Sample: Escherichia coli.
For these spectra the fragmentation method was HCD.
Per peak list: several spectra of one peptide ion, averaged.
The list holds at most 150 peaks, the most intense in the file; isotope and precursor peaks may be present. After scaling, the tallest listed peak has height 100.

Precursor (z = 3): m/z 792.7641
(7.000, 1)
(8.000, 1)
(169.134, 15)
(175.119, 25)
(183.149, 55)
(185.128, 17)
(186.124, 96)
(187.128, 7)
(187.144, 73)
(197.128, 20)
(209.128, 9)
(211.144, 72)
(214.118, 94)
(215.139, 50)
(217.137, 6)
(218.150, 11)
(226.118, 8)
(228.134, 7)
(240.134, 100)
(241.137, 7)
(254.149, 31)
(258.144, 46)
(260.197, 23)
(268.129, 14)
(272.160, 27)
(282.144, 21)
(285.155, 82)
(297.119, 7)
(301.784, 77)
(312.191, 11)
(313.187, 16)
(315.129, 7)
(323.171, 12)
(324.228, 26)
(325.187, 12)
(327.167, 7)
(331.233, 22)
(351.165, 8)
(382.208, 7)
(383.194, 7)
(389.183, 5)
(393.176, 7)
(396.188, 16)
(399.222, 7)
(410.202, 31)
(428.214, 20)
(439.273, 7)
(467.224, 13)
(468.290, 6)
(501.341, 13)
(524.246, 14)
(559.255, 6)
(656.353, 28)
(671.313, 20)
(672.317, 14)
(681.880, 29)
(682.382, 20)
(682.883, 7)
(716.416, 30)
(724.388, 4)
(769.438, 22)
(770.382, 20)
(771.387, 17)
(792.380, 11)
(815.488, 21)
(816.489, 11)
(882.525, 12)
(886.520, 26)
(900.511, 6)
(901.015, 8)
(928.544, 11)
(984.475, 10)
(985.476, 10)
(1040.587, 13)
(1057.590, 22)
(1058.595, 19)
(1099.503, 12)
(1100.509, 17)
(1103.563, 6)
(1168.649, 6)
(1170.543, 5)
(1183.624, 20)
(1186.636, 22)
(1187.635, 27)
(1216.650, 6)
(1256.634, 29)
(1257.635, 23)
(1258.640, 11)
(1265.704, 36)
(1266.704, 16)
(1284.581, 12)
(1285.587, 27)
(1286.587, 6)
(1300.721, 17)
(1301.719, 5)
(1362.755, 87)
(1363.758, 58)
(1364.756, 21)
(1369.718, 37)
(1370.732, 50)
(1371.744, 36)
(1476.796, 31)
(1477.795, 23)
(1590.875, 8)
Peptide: GSLMSTPIINPPQSAILGMHAIK
Est. probability: 0.99
Close rivals: nothing close
PTMs: none
Chemical formula: C105H178N28O30S2
Monoisotopic mass: 2375.2705 Da
Organism: Escherichia coli
Peaks accounted for: y2 +IK (260.20) | y3 +A (331.23) | y4 +H (468.29) | y6 +GM (656.35) | y7 +L (769.44) | y8 +I (882.53) | y10 +SA (1040.59) | y11 +Q (1168.65) | y12 +P (1265.70) | y13 +P (1362.76) | y13++ (681.88) | y14 +N (1476.80) | b3 +GSL (258.14) | b4 +M (389.18) | b3-H2O (240.13) | b6-H2O (559.26) | internal SAI-H2O (254.15) | internal SAI (272.16) | internal TPI (312.19) | internal PPQ (323.17) | internal PII (324.23) | internal INP (325.19) | internal STPI (399.22) | internal PPQS (410.20) | b3-H2O isotope (241.14) | y13++ isotope (682.38) | y13++ 2nd isotope (682.88) | y12 isotope (1266.70) | y13 isotope (1363.76) | y13 2nd isotope (1364.76) | y14 isotope (1477.80)